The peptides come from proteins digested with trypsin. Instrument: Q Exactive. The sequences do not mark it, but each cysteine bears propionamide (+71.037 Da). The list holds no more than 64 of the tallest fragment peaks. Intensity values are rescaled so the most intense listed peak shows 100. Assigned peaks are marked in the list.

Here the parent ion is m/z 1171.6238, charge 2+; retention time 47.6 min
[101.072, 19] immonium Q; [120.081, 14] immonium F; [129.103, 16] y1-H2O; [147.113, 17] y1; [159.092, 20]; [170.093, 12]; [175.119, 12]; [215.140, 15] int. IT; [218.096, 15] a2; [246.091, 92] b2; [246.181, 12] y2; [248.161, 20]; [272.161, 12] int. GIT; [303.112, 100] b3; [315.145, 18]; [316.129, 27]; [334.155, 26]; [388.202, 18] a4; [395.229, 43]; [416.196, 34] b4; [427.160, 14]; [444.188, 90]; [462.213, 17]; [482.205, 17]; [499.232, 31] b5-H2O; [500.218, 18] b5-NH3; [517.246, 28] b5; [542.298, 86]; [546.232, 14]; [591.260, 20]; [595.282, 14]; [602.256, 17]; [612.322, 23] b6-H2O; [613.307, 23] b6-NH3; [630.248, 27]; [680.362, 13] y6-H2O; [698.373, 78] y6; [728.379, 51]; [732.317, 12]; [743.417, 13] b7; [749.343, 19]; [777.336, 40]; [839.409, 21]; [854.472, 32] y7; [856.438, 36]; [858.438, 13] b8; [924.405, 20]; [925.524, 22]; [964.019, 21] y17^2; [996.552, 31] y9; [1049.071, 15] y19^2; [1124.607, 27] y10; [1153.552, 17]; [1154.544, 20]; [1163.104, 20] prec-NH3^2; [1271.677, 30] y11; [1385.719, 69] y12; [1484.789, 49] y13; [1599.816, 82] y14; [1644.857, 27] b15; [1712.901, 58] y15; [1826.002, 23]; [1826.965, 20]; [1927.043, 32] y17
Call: NMGITLLDVNFQAARPPEEVK
Probability correct: 90%
Modifications: none
Molecular formula: C103H168N28O32S
Monoisotopic mass: 2341.2100 Da
Precursor error: +9.8 ppm
Share of listed intensity explained: 58%
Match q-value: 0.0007
Measured neutral mass: 2341.233 Da
Termini: one end was not made by the enzyme